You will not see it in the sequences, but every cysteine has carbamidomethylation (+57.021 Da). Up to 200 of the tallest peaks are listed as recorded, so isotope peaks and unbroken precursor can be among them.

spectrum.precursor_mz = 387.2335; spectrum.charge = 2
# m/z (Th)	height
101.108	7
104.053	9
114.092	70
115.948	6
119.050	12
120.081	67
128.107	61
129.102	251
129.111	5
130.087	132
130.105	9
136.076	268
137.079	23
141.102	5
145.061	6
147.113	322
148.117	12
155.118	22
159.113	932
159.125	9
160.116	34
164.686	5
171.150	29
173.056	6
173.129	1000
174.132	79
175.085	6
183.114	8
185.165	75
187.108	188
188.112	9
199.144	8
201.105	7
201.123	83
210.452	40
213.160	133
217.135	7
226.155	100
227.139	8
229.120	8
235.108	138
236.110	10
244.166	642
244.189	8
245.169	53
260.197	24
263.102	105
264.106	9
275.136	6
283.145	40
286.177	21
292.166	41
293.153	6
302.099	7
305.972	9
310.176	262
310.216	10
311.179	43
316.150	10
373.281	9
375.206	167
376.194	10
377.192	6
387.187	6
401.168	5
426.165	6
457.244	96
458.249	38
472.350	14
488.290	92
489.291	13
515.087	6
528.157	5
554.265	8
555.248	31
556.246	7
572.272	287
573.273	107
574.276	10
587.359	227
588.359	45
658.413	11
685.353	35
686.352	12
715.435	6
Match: SVVLMPK
Certainty: 99%
Modified residues: none; Molecular formula: C35H64N8O9S; Monoisotopic mass: 772.4517 Da; Mass error: +1.0 ppm; Intensity explained: 52%; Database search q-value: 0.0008; Observed mass: 772.452 Da
Fragment matches:
101.108,imm K
104.053,imm M
129.102,y1-H2O
130.087,y1-NH3
130.105,y1-H2O iso1
147.113,y1
148.117,y1 iso1
159.113,a2
160.116,a2 iso1
171.150,VV-CO internal
185.165,VL-CO internal
187.108,b2
188.112,b2 iso1
199.144,VV internal
213.160,VL internal
226.155,y2-H2O
227.139,y2-NH3
244.166,y2
245.169,y2 iso1
286.177,b3
375.206,y3
488.290,y4
489.291,y4 iso1
587.359,y5
588.359,y5 iso1

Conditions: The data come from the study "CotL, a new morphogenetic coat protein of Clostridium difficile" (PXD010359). The sample was prepared from Clostridioides difficile 630. Recorded for this sample: strain: 630; material: spores; extract: total spore proteins, urea 8 M. The proteins had been digested by trypsin. Instrument = Q Exactive HF; fragmentation = HCD.